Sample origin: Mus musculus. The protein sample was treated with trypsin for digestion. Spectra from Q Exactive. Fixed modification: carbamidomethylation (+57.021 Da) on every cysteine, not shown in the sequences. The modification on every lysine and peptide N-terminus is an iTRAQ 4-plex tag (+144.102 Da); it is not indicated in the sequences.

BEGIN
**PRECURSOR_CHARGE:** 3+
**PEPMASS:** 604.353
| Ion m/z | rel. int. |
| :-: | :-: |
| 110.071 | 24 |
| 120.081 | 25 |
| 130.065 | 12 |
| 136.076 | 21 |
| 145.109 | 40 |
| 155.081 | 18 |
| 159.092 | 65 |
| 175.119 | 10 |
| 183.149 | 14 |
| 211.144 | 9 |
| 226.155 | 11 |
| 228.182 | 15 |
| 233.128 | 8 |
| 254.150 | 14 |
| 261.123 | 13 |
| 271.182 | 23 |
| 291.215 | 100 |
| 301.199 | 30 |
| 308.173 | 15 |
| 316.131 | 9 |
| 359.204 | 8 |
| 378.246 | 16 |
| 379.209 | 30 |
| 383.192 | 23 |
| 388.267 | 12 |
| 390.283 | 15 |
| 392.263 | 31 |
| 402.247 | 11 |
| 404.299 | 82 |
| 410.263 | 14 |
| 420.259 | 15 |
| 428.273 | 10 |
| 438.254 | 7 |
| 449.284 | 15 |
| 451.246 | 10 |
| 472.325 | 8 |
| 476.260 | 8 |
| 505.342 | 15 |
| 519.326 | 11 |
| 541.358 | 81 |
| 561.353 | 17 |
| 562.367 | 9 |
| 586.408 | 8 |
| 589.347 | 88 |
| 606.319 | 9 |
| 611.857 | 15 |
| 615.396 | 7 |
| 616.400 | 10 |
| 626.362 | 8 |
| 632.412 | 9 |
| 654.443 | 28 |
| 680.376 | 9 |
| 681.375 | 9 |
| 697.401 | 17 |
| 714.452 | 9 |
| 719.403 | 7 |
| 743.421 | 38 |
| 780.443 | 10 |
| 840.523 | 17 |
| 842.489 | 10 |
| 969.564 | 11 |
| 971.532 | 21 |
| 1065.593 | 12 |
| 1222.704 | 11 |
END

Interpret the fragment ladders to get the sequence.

In neutral form, the 3+ precursor at m/z 604.353 has a mass of 1810.037 Da.

y series (read from the C-terminus; start 19.018, water plus a proton):
y2 404.299: +385.281 = a gap, perhaps K(+144.10) + L/I
y3 541.358: +137.059 = H
y4 654.443: +113.085 = L/I
y5 840.523: +186.080 = W
y6 969.564: +129.041 = E
y? 1222.704: +253.140 = a gap, perhaps P + R
From the last y ion to the whole peptide (MH+): 588.34 = a gap, left open

Here is the b series, read from the N-terminus and starting from a proton (1.007):
b1 308.173: +307.166 = Y with the terminal +144.10
b2 379.209: +71.036 = A
b3 476.260: +97.051 = P
b4 589.347: +113.087 = L/I
b6 743.421: +154.074 = a gap, perhaps G + P
b7 842.489: +99.068 = V
b8 971.532: +129.043 = E

Sequence with mass gaps: YAPL[154.074]VEWLH[385.281]. Leu and Ile weigh the same, so both are written L.

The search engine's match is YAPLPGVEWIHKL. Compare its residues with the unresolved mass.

154.074 = PG (calculated 154.074)
385.281 = K(+144.10)L (calculated 385.281)
Its calculated mass is 1810.039 Da, and the precursor gives 1810.037.

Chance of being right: 99%
Fragment assignments: imm H (110.071), imm Y (136.076), intact tag (145.109), int(PG) (155.081), imm W (159.092), int(PL-CO) (183.149), int(PL) (211.144), int(PGV) (254.150), y3^2+ (271.182), b1 (308.173), int(EW) (316.131), b2 (379.209), int(PGVE) (383.192), y2 (404.299), int(HK) (410.263), b3 (476.260), y3 (541.358), a4 (561.353), b4 (589.347), y9^2+ (611.857), y4 (654.443), b6 (743.421), y5 (840.523), b7 (842.489), y6 (969.564), b8 (971.532), y9 (1222.704)